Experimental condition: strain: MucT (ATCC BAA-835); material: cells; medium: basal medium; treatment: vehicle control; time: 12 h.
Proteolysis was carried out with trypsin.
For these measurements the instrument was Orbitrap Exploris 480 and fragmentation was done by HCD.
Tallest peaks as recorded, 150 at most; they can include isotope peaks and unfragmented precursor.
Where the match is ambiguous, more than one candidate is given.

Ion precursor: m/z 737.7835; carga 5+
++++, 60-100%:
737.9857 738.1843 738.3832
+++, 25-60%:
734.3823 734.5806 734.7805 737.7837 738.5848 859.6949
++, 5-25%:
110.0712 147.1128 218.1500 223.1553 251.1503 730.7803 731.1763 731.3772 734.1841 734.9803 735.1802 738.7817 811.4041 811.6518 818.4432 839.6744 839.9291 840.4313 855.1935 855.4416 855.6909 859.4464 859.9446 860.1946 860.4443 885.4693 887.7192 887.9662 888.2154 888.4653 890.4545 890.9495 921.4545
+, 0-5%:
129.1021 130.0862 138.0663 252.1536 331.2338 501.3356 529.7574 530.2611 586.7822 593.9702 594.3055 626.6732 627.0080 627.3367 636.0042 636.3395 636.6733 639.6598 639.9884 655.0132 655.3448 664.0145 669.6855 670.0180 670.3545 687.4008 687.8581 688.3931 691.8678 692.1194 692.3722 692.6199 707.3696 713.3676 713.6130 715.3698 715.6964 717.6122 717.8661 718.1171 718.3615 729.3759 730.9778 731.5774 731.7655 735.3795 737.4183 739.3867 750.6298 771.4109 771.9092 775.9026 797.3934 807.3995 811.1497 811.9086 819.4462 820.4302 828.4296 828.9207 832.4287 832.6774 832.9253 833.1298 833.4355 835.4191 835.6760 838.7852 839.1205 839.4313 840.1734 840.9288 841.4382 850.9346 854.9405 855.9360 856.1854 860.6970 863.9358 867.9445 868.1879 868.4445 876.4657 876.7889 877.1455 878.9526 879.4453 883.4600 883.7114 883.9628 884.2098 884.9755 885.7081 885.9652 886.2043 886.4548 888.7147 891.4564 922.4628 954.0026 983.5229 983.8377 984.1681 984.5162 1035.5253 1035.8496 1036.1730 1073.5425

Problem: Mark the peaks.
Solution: 147.1128 -> y1, 218.1500 -> y2, 331.2338 -> y3, 501.3356 -> y5, 687.4008 -> y7, 818.4432 -> y8, 921.4545 -> y9, 529.7574 -> y10^2+, 586.7822 -> y11^2+, 707.3696 -> y13^2+, 775.9026 -> y14^2+, 839.9291 -> y16^2+, 890.4545 -> y17^2+, 593.9702 -> y17^3+, 639.6598 -> y18^3+, 715.3698 -> y20^3+, 251.1503 -> b2, 771.4109 -> b13^2+, 884.9755 -> b15^2+, 636.0042 -> b16^3+, 669.6855 -> b17^3+, 876.4657 -> b23^3+, 129.1021 -> y1-H2O, 130.0862 -> y1-NH3, 223.1553 -> a2, 734.1841 -> prec-H2O^5+, 734.3823 -> prec-NH3^5+, 737.7837 -> prec^5+, 110.0712 -> imm. H, 252.1536 -> b2 iso1, 530.2611 -> y10^2+ iso1, 594.3055 -> y17^3+ iso1, 636.3395 -> b16^3+ iso1, 636.6733 -> b16^3+ iso2, 639.9884 -> y18^3+ iso1, 670.0180 -> b17^3+ iso1, 670.3545 -> b17^3+ iso2, 734.5806 -> prec-NH3^5+ iso1, 734.7805 -> prec-NH3^5+ iso2, 734.9803 -> prec-NH3^5+ iso3, 737.9857 -> prec^5+ iso1, 738.1843 -> prec^5+ iso2, 738.3832 -> prec^5+ iso3, 771.9092 -> b13^2+ iso1, 819.4462 -> y8 iso1, 840.4313 -> y16^2+ iso1, 840.9288 -> y16^2+ iso2, 841.4382 -> y16^2+ iso3, 885.4693 -> b15^2+ iso1, 885.9652 -> b15^2+ iso2, 890.9495 -> y17^2+ iso1, 891.4564 -> y17^2+ iso2, 922.4628 -> y9 iso1

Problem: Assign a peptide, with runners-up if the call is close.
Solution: HLGTSQIYLKREDLNHTGAHKLNHCMGEGLLAK
Confidence: 98%

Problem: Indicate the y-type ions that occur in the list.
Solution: y1, y2, y3, y5, y7, y8, y9, y10, y11, y13, y14, y16, y17, y18 and y20.

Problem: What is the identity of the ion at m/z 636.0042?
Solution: mz=636.0042; ion=b16^3+; description=the first 16 residues (HLGTSQIYLKREDLNH), charge 3+

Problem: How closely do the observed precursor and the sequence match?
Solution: A theoretical m/z of 737.7828 puts the error at +0.9 ppm.

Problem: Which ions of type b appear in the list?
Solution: b2, b13, b15, b16, b17 and b23.